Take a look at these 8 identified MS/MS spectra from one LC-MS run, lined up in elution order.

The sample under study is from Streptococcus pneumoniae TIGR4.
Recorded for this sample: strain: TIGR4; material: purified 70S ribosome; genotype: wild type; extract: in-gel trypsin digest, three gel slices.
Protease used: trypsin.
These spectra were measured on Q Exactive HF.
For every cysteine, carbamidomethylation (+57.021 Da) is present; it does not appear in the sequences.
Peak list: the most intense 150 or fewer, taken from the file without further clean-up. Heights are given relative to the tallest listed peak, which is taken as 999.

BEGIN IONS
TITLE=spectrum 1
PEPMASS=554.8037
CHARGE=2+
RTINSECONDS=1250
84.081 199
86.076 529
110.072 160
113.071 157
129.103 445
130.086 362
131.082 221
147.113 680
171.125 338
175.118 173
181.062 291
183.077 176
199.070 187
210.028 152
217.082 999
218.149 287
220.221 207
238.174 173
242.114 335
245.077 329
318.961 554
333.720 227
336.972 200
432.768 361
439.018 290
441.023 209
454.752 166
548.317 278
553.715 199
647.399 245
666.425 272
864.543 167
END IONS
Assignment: DEPTHLVVAK (prob. 90%)
Elemental formula: C49H81N13O16; Calculated mass: 1107.5924 Da; Mass error: +0.4 ppm; Explained intensity: 50%; Protein match: Uncharacterized protein (SP_0785, A0A0H2UPI5); Taxon: Streptococcus pneumoniae
Peaks accounted for: 84.081 is imm(K-NH3), 110.072 is imm(H), 129.103 is y1-H2O, 130.086 is y1-NH3, 147.113 is y1, 217.082 is a2, 218.149 is y2, 245.077 is b2, 333.720 is y6 2+, 432.768 is y8 2+, 548.317 is int(PTHLV), 666.425 is y6, 864.543 is y8

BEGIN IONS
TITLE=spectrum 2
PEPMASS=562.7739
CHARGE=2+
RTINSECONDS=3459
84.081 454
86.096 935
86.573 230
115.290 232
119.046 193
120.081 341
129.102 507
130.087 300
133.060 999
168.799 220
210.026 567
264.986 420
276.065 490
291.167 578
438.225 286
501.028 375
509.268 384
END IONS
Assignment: DCLNLAFSGK (prob. 90%)
Elemental formula: C48H77N13O16S; Calculated mass: 1123.5332 Da; Mass error: +0.0 ppm; Explained intensity: 53%; Protein match: Threonine dehydratase (SP_0454, A0A0H2UNT1); Taxon: Streptococcus pneumoniae
Peaks accounted for: 84.081 is imm(K-NH3), 86.096 is imm(L/I), 120.081 is imm(F), 129.102 is y1-H2O, 130.087 is y1-NH3, 276.065 is b2, 291.167 is y3, 509.268 is y5

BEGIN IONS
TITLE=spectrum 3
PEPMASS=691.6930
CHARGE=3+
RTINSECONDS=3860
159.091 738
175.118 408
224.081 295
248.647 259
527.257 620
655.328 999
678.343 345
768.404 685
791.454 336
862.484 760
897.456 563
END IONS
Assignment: IALEHNIAWQEIQGTGHR (prob. 90%)
Elemental formula: C91H141N29O27; Calculated mass: 2072.0552 Da; Mass error: +1.0 ppm; Explained intensity: 75%; Protein match: Acetoin dehydrogenase complex, E2 component, dihydrolipoamide acetyltransferase (SP_1162, A0A0H2UQ85); Taxon: Streptococcus pneumoniae
Peaks accounted for: 159.091 is imm(W), 175.118 is y1, 655.328 is y6, 768.404 is y7, 791.454 is b7, 862.484 is b8, 897.456 is y8

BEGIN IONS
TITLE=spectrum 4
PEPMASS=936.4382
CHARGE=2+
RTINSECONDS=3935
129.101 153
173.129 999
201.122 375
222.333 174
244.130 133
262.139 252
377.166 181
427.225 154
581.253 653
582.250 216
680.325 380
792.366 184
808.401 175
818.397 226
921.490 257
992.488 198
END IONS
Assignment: TVETDGYNAIQVGFDDK (prob. 90%)
Elemental formula: C81H122N20O31; Calculated mass: 1870.8585 Da; Mass error: +1.8 ppm; Explained intensity: 74%; Protein match: Large ribosomal subunit protein uL3 (rplC, Q97SV5); Taxon: Streptococcus pneumoniae
Peaks accounted for: 129.101 is y1-H2O, 173.129 is a2, 201.122 is b2, 244.130 is y2-H2O, 262.139 is y2, 377.166 is y3, 427.225 is int(NAIQ), 581.253 is y5, 680.325 is y6, 992.488 is y9

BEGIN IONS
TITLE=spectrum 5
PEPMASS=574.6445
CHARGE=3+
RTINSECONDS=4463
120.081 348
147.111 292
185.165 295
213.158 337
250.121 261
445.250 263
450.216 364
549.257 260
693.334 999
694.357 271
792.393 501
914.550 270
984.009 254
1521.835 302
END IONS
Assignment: VLETSLSSIVGSVSSEK (prob. 90%)
Elemental formula: C73H128N18O29; Calculated mass: 1720.9095 Da; Mass error: +1.3 ppm; Explained intensity: 46%; Protein match: Penicillin-binding protein 2B (penA, P0A3M5); Taxon: Streptococcus pneumoniae
Peaks accounted for: 147.111 is y1, 185.165 is a2, 213.158 is b2, 450.216 is y4, 693.334 is y7

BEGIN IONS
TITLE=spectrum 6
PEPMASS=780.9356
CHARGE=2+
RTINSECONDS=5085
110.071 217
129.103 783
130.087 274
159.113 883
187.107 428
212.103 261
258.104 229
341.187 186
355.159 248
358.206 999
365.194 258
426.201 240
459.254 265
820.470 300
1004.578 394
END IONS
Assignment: SVADAIAILTFTPNK (prob. 90%)
Elemental formula: C71H117N17O22; Calculated mass: 1559.8559 Da; Mass error: +0.5 ppm; Explained intensity: 88%; Protein match: Large ribosomal subunit protein uL22 (rplV, P61182); Taxon: Streptococcus pneumoniae
Peaks accounted for: 129.103 is y1-H2O, 130.087 is y1-NH3, 159.113 is a2, 187.107 is b2, 212.103 is int(PN), 341.187 is y3-NH3, 355.159 is b4-H2O, 358.206 is y3, 426.201 is b5-H2O, 459.254 is y4, 820.470 is y7, 1004.578 is y9

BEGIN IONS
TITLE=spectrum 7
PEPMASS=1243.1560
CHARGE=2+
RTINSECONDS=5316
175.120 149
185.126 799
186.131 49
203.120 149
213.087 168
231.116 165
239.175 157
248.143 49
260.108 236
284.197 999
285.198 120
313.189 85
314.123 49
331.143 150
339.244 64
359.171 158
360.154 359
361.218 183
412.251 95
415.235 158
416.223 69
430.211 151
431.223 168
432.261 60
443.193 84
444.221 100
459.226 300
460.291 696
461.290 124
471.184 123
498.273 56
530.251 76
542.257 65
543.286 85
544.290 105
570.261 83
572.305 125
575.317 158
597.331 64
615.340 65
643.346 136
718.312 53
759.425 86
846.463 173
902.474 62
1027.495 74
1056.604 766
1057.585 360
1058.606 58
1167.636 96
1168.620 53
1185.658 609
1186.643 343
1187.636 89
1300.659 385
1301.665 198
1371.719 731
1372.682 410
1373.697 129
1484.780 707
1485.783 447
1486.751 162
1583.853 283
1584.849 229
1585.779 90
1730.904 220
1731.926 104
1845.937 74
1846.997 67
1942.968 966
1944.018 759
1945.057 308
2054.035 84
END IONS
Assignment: ALVMQPDFVIADEPISALDVSVR (prob. 99%)
Elemental formula: C111H181N27O35S; Calculated mass: 2484.2934 Da; Mass error: +1.6 ppm; Explained intensity: 66%; Protein match: Oligopeptide transport ATP-binding protein AmiF (amiF, P18766); Taxon: Streptococcus pneumoniae
Peaks accounted for: 175.120 is y1, 185.126 is b2, 186.131 is b2 isotope, 203.120 is int(VM-CO), 213.087 is int(PD), 231.116 is int(VM), 284.197 is b3, 285.198 is b3 isotope, 359.171 is int(VMQ), 360.154 is int(PDF), 361.218 is y3, 415.235 is b4, 460.291 is y4, 461.290 is y4 isotope, 543.286 is b5, 572.305 is int(PDFVI), 575.317 is y5, 643.346 is int(PDFVIA), 759.425 is y7, 846.463 is y8, 1056.604 is y10, 1167.636 is b11-H2O, 1168.620 is b11-NH3, 1185.658 is y11, 1300.659 is b12, 1301.665 is b12 isotope, 1371.719 is y13, 1484.780 is y14, 1485.783 is y14 isotope, 1583.853 is y15, 1584.849 is y15 isotope, 1730.904 is y16, 1845.937 is y17, 1942.968 is y18, 2054.035 is y19-NH3

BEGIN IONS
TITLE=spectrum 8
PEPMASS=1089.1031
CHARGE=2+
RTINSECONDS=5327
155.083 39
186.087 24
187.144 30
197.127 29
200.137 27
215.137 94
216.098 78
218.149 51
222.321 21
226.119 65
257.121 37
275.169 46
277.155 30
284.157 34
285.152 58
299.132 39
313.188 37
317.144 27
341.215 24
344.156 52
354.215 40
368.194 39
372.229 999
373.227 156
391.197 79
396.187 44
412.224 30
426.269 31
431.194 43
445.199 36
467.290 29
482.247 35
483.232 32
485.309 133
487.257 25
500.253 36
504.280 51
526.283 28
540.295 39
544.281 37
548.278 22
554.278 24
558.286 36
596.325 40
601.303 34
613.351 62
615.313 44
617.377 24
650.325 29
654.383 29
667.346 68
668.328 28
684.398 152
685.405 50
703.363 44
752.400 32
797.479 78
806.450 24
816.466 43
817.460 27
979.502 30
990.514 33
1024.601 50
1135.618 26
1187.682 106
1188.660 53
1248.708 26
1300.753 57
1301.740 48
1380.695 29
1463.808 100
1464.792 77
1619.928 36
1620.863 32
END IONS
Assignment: ITSQQGVYLYNLIAQIPGAK (prob. 99%)
Elemental formula: C100H161N25O29; Calculated mass: 2176.1892 Da; Mass error: +1.1 ppm; Explained intensity: 68%; Protein match: Amino acid ABC transporter, amino acid-binding protein/permease protein (SP_0453, A0A0H2UNP9); Taxon: Streptococcus pneumoniae
Peaks accounted for: 186.087 is int(QG), 187.144 is a2, 197.127 is b2-H2O, 200.137 is y2-H2O, 215.137 is b2, 216.098 is int(SQ), 218.149 is y2, 226.119 is int(PGA), 257.121 is int(QQ), 275.169 is y3, 277.155 is int(YL), 284.157 is b3-H2O, 285.152 is int(QGV), 299.132 is int(TSQ-H2O), 317.144 is int(TSQ), 341.215 is int(NLI), 344.156 is int(SQQ), 372.229 is y4, 391.197 is int(LYN), 412.224 is b4-H2O, 426.269 is int(LIAQ), 445.199 is int(TSQQ), 485.309 is y5, 504.280 is int(LYNL), 558.286 is b5, 596.325 is y6-NH3, 613.351 is y6, 615.313 is b6, 684.398 is y7, 685.405 is y7 isotope, 797.479 is y8, 990.514 is b9, 1024.601 is y10, 1187.682 is y11, 1300.753 is y12, 1380.695 is b12, 1463.808 is y13, 1619.928 is y15